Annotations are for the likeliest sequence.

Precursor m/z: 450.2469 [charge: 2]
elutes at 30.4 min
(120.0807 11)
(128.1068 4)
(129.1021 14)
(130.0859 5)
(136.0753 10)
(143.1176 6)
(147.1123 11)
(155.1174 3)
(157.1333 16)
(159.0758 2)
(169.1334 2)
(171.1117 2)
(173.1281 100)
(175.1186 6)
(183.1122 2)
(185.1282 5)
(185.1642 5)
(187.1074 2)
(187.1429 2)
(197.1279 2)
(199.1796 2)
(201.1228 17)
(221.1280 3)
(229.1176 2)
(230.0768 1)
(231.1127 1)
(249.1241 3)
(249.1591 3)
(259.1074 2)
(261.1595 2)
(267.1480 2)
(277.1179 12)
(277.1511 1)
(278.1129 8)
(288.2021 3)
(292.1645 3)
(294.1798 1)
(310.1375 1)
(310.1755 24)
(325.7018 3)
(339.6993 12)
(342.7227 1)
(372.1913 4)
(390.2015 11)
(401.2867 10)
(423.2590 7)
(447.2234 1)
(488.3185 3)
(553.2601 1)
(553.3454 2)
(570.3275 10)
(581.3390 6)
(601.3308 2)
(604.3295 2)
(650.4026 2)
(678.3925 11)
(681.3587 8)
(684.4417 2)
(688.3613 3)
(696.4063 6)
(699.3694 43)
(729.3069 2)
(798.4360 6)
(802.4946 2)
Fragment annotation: 147.1123 y1 +K | 310.1755 y2 +Y | 423.2590 y3 +L | 570.3275 y4 +F | 699.3694 y5 +E | 798.4360 y6 +V | 201.1228 b2 +TV | 129.1021 y1-18 | 130.0859 y1-17 | 292.1645 y2-18 | 277.1511 y4-17^2 | 681.3587 y5-18 | 183.1122 b2-18 | 173.1281 a2 | 229.1176 internal VE | 249.1241 internal EF-28 | 259.1074 internal EF-18 | 261.1595 internal FL | 277.1179 internal EF | 372.1913 internal EFL-18 | 390.2015 internal EFL | 553.2601 internal EFLY | 120.0807 immonium F | 136.0753 immonium Y
Suggested sequence: TVEFLYK
P(correct): 99%
PTMs: none
Molecular formula: C44H66N8O12
Bonds covered: 6 of 6
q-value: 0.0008

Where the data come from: Sampled organism(s): Stylophora pistillata. Recorded for this sample: material: whole body tissue; treatment: seawater pCO2 ~940 ppm; time: 62 days; medium: seawater at 28 C; method: Q Exactive HF, label-free. The proteins were cleaved with trypsin. Acquired with HCD fragmentation.